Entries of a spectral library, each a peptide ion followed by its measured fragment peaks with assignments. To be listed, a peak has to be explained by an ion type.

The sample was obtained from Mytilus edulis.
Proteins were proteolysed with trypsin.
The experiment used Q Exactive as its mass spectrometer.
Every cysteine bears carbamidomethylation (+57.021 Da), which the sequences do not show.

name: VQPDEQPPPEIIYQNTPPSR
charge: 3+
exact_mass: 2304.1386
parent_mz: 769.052
mz Abundance Annotation
175.119 28 y1+
211.107 25 b2-NH3+
228.133 79 b2+
421.208 40 internal PPPE
456.256 100 y4+
470.185 47 internal QPDE
534.295 34 internal PPPEI
557.300 23 y5+
671.344 55 y6+
697.314 25 b6+
756.400 32 y13++
962.466 85 y8+
1075.549 28 y9+
1414.722 24 y12+
//
How sure: 99%

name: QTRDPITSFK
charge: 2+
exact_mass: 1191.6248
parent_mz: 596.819
mz Abundance Annotation
84.045 26 imm. Q-NH3
84.081 89 imm. K-NH3
86.096 74 imm. L/I
101.071 26 a1+
120.080 73 imm. F
129.102 100 y1-H2O+
130.086 58 y1-NH3+
147.112 98 y1+
189.086 15 internal TS
294.179 17 y2+
381.212 19 y3+
501.237 29 b4+
587.806 17 precursor-H2O++
692.395 14 y6+
711.378 13 b6+
881.439 14 b8-H2O+
899.448 18 b8+
//
How sure: 99%

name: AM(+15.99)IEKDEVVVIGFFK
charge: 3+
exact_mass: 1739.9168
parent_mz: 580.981
mz Abundance Annotation
120.081 48 imm. F
129.102 32 y1-H2O+
130.086 10 y1-NH3+
147.113 21 y1+
171.149 17 internal VV-CO
177.102 10 internal GF-CO
185.165 18 internal VI-CO
199.144 10 internal VV
205.097 9 internal GF
213.159 9 internal VI
219.079 39 b2+
270.181 15 internal VIG
276.169 12 y2-H2O+
294.181 73 y2+
318.181 21 internal IGF
332.163 13 b3+
417.189 11 b7++
441.249 22 y3+
461.204 13 b4+
498.270 99 y4+
611.354 100 y5+
640.325 9 b6-CH4SO+
704.329 19 b6+
710.422 96 y6+
769.368 19 b7-CH4SO+
809.491 52 y7+
833.370 69 b7+
868.440 19 b8-CH4SO+
932.437 56 b8+
1031.510 22 b9+
//
How sure: 99%

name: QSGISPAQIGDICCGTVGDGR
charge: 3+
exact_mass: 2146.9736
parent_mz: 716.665
mz Abundance Annotation
175.118 33 y1+
201.122 20 internal IS
216.097 13 b2+
232.139 98 y2+
258.143 11 internal SGI
286.139 11 internal IGD
297.154 51 internal PAQ
384.187 11 internal SPAQ
404.187 42 y4+
455.223 32 b5-H2O+
456.212 13 b5-NH3+
473.236 20 b5+
503.253 23 y5+
582.287 25 internal PAQIGD
604.302 12 y6+
661.322 74 y7+
769.377 12 b8+
821.354 75 y8+
865.440 11 b9-NH3+
981.382 100 y9+
1037.492 12 b11-NH3+
1094.470 13 y10+
1266.522 60 y12+
1379.597 11 y13+
//
How sure: 99%

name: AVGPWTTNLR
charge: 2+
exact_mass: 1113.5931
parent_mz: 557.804
mz Abundance Annotation
86.097 100 imm. L/I
127.086 22 internal GP-CO
143.117 36 a2+
155.081 23 internal GP
159.091 19 imm. W
171.112 13 b2+
175.118 15 y1+
444.238 14 y7++
503.293 26 y4+
604.339 59 y5+
790.416 47 y6+
887.463 12 y7+
944.491 37 y8+
//
How sure: 99%